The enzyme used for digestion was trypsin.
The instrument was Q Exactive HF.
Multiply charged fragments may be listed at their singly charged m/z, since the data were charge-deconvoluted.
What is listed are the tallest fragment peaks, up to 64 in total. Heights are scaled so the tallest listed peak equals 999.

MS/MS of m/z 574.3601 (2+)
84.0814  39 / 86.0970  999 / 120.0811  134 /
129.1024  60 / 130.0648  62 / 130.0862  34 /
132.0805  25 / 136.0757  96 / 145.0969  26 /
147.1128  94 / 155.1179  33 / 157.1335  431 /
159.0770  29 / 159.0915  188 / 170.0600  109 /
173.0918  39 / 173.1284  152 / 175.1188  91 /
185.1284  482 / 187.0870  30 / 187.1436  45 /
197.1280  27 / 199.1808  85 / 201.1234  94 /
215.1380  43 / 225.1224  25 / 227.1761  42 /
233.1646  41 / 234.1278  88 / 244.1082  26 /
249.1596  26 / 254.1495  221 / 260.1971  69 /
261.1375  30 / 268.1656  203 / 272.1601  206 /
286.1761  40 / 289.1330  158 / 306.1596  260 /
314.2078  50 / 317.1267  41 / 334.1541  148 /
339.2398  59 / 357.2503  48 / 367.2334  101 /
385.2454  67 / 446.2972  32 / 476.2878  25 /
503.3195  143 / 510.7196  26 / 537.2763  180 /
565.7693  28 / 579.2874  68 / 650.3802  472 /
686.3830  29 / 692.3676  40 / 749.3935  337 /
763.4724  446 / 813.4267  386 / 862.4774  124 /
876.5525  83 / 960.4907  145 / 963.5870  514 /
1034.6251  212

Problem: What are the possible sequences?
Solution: IASILFGSVIK - confident, 99%

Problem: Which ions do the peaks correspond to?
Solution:
mz,ion
84.0814,imm K-NH3
86.0970,imm L/I
120.0811,imm F
129.1024,y1-H2O
130.0862,y1-NH3
147.1128,y1
157.1335,a2
159.0770,int. AS
173.1284,int. SI-CO
185.1284,b2
199.1808,int. IL-CO
201.1234,int. SI
227.1761,int. IL
254.1495,b3-H2O
260.1971,y2
272.1601,b3
314.2078,int. SIL
357.2503,a4
367.2334,b4-H2O
385.2454,b4
446.2972,y4
503.3195,y5
763.4724,y7
876.5525,y8
963.5870,y9
1034.6251,y10

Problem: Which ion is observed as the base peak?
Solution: That peak, m/z 86.0970, is imm L/I: the immonium ion of leucine or isoleucine.

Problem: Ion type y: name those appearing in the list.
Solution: y1, y2, y4, y5, y7, y8, y9 and y10.